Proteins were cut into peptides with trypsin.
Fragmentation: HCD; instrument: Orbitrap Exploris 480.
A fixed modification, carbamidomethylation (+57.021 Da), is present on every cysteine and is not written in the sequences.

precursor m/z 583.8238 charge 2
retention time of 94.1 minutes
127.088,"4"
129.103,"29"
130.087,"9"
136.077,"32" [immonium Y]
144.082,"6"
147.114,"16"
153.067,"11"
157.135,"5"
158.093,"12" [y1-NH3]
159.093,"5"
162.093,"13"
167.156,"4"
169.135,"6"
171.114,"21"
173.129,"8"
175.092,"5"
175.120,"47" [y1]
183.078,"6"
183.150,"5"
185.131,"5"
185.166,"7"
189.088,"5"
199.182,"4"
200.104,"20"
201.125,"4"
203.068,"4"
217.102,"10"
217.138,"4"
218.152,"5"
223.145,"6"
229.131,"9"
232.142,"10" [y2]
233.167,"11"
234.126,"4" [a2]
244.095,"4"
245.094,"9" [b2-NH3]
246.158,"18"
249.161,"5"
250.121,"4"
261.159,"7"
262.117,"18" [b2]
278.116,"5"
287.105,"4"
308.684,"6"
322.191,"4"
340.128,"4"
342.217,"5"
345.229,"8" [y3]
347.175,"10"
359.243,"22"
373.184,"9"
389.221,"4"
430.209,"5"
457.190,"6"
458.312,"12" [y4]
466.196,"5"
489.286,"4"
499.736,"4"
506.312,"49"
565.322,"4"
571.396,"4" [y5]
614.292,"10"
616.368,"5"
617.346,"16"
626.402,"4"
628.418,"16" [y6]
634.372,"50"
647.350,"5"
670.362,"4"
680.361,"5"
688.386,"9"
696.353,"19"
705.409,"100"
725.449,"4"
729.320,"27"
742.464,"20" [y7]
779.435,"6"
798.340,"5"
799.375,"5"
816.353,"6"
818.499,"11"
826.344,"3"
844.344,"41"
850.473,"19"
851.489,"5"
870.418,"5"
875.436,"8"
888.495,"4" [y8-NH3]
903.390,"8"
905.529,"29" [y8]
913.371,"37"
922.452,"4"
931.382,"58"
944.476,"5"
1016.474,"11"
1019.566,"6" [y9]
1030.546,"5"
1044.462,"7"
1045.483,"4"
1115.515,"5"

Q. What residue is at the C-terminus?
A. R, arginine.

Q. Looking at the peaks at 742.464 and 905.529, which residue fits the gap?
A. The step is 163.065; tyrosine (Y) has residue mass 163.063 and matches it.

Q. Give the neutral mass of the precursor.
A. The calculation (m/z − 1.00728) × 2 returns 1165.633 Da.

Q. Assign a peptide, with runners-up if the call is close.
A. FNYNGLLIGR
Confidence in the match: firm, 99%
Next best: nothing close
Looks chimeric with: DTRGPSDDSIAQFLAR/3 at m/z 583.63, with y2 at 246.16; y3 at 359.24; b3 at 373.18; b4 at 430.21; y4 at 506.31; b6 at 614.29; y5 at 634.37; y6 at 705.41; b7 at 729.32; y7 at 818.50; b8 at 844.34; b9 at 931.38; b10 at 1044.46